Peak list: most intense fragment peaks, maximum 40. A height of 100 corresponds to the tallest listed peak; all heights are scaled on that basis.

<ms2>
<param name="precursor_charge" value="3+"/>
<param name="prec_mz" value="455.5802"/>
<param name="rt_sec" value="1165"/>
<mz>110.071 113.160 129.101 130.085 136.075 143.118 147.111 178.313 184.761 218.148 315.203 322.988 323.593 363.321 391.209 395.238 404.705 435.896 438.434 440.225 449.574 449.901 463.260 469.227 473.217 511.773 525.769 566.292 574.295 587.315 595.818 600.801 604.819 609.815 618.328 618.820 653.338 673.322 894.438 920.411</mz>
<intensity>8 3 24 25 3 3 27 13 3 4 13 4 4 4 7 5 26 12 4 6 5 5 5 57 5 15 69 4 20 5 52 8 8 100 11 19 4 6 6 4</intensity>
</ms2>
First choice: RPADRPDELPAK (99%)
Modified residues: none
Theoretical neutral mass: 1363.7208 Da
Mass error: -1.5 ppm
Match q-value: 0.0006
Precursor neutral mass: 1363.719 Da
Order taken from the database: P2-D4, R5-D7
Peak annotations:
147.111  y1
218.148  y2
315.203  y3
463.260  y8(2+)
604.819  y11(2+)
440.225  b4
404.705  b7(2+)
469.227  b8(2+)
525.769  b9(2+)
574.295  b10(2+)
609.815  b11(2+)
129.101  y1-H2O
130.085  y1-NH3
449.574  precursor-H2O(3+)
449.901  precursor-NH3(3+)

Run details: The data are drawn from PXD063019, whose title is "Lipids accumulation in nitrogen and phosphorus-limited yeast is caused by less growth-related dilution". The study's record names Yarrowia lipolytica and Rhodotorula toruloides. Conditions of this sample: strain: IFO0880; material: cells; method: label-free data-dependent acquisition, Orbitrap Fusion Lumos. Digestion protease: trypsin. The peptide ions were fragmented by HCD.